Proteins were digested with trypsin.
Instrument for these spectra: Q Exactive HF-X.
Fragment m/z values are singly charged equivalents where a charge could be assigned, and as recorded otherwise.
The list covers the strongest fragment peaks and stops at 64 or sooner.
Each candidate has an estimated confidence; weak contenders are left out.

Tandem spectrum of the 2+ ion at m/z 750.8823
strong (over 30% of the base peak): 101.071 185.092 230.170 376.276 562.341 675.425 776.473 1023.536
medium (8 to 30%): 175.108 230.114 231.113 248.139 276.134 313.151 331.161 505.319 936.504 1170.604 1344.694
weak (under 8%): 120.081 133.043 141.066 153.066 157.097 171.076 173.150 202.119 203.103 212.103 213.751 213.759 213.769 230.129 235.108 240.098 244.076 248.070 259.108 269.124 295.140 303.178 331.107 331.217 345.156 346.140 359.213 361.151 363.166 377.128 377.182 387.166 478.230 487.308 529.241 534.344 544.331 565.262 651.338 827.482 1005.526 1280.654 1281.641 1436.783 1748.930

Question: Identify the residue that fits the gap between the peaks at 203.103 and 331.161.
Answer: The residue mass of glutamine (Q) is 128.059, which matches the gap of 128.058.

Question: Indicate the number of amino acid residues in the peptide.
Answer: 11 residues.

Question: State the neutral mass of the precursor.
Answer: Neutral mass: 1499.750 Da; formula: (m/z − 1.00728) × 2.

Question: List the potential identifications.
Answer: TTQFSC(cam)TLGEK(tmt) 0.99

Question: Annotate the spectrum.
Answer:
Imm-Q	101.071
Imm-F	120.081
Imm-C(cam)	133.043
a2	175.108
b2-H2O	185.092
int TQ-CO	202.119
b2	203.103
int TQ-H2O	212.103
int TQ	230.114
tag ion	230.170
int FS	235.108
int SC(cam)	248.070
int QF-CO	248.139
int QF	276.134
b3-H2O	313.151
b3	331.161
int QFS-H2O	345.156
int QFS	363.166
y1	376.276
int TQF	377.182
b4	478.230
y2-H2O	487.308
y2	505.319
y3-H2O	544.331
y3	562.341
b5	565.262
y4	675.425
y5	776.473
y6	936.504
y7-H2O	1005.526
y7	1023.536
y8	1170.604
y9-H2O	1280.654
y9-NH3	1281.641

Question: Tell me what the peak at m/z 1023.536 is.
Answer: The peak at m/z 1023.536 is the ion y7, which here means the last 7 residues (SCTLGEK), charge 1+.

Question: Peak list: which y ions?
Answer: y1, y2, y3, y4, y5, y6, y7 and y8.

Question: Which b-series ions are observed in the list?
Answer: b2, b3, b4 and b5.

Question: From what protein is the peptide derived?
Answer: Fatty acid-binding protein 5 (FABP5, Q01469), residues 62 to 72.